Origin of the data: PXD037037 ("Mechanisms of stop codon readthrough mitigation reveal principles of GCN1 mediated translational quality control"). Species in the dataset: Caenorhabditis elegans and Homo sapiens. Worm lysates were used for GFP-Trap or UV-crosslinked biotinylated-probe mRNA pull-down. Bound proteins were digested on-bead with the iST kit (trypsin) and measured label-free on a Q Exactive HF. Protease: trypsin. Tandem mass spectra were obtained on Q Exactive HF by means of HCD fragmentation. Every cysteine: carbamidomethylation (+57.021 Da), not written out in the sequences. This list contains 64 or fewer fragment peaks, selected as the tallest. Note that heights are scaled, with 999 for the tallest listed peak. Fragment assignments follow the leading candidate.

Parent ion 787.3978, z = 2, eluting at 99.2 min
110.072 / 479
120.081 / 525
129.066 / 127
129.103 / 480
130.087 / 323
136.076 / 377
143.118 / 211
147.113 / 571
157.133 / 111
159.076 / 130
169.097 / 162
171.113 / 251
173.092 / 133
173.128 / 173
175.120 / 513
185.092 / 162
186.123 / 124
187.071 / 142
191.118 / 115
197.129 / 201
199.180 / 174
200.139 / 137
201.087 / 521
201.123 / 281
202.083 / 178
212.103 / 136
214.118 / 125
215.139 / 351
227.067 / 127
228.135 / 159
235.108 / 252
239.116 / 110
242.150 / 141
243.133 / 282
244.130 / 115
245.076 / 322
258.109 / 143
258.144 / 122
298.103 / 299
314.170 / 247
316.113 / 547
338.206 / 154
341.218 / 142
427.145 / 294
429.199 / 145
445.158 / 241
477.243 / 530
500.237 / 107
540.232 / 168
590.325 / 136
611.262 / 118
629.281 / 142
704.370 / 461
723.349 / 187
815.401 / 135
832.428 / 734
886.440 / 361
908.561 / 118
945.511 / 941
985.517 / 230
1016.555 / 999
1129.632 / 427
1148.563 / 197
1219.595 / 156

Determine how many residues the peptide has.
14 amino acid residues.

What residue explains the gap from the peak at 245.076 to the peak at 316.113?
The step is 71.037; alanine (A) has residue mass 71.037 and matches it.

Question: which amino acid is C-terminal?
Arginine, R.

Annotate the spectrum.
- y1, 175.120
- y4, 477.243
- y5, 590.325
- y6, 704.370
- y7, 832.428
- y8, 945.511
- y9, 1016.555
- y10, 1129.632
- b2, 245.076
- b3, 316.113
- b4, 445.158
- b6, 629.281
- y7-NH3, 815.401
- b2-H2O, 227.067
- b3-H2O, 298.103
- b4-H2O, 427.145
- b5-H2O, 540.232
- b6-H2O, 611.262
- internal DA-CO, 159.076
- internal AE-CO, 173.092
- internal IS-CO, 173.128
- internal DA, 187.071
- internal NI-CO, 200.139
- internal AE, 201.087
- internal IS, 201.123
- internal SN, 202.083
- internal EL-CO, 215.139
- internal NI, 228.135
- internal LQ, 242.150
- internal EL, 243.133
- internal AEL, 314.170
- internal DAEL, 429.199

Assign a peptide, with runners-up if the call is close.
EDAELALQNISNTR
Match confidence: 99%

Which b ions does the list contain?
b2, b3, b4 and b6.

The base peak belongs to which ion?
m/z 1016.555 is identified as y9, representing the last 9 residues (ALQNISNTR), charge 1+.

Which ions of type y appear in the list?
y1, y4, y5, y6, y7, y8, y9 and y10.

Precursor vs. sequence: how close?
The calculated m/z comes out at 787.3945, for an error of +4.2 ppm.